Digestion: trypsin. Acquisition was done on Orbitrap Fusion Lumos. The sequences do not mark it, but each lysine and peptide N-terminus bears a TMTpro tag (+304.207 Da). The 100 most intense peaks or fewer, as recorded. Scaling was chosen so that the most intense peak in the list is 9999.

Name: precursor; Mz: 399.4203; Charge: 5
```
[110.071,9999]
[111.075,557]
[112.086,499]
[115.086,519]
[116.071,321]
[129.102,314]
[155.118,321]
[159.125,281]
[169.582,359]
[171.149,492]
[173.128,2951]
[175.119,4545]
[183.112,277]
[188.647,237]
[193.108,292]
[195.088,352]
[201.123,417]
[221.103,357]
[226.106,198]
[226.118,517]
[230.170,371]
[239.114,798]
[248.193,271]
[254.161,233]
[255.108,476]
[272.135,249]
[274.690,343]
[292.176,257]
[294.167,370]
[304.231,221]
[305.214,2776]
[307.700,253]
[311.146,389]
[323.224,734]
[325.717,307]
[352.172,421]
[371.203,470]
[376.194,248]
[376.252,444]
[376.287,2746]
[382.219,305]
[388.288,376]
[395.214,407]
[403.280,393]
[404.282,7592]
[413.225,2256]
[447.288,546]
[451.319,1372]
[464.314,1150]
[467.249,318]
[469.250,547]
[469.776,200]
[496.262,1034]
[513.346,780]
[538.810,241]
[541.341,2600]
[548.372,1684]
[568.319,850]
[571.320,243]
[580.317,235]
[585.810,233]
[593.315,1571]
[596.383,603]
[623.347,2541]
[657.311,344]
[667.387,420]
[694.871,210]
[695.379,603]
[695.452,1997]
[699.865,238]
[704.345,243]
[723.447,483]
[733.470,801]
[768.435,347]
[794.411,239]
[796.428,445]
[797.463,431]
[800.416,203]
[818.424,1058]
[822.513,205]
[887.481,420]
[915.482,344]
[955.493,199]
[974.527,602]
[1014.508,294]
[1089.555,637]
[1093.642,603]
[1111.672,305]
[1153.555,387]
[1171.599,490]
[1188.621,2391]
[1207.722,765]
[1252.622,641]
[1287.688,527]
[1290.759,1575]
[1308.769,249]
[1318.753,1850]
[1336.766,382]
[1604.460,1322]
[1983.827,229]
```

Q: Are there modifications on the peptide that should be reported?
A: Yes, it bears oxidation on M11.

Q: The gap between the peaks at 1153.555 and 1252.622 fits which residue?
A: Subtraction gives 99.067, which matches the residue mass of valine (V) (99.068).

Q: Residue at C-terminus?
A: R, arginine.

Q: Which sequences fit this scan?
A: VHTVVDRPQPM(+15.99)THR
Reliability: 0.99

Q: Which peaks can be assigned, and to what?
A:
imm. H	110.071
imm. H 13C	111.075
imm. R-17	112.086
int TV-28	173.128
y1	175.119
int TV-18	183.112
int TV	201.123
int HT-18	221.103
int PQ	226.118
int HT	239.114
int RP	254.161
int DR	272.135
y2-18	294.167
cleaved tag	305.214
int VDR	371.203
a1	376.287
int RPQ	382.219
y3-18	395.214
b1	404.282
y3	413.225
y4-64	496.262
a2	513.346
b2	541.341
y5-64	593.315
y5	657.311
b4-18	723.447
y7-64	818.424
b5-18	822.513
y8-64	974.527
y9-64	1089.555
b7-18	1093.642
y9	1153.555
y10-64	1188.621
y10	1252.622
y11-64	1287.688
a9	1308.769
b9-18	1318.753
b9	1336.766

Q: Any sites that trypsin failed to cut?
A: Missed cleavages: none.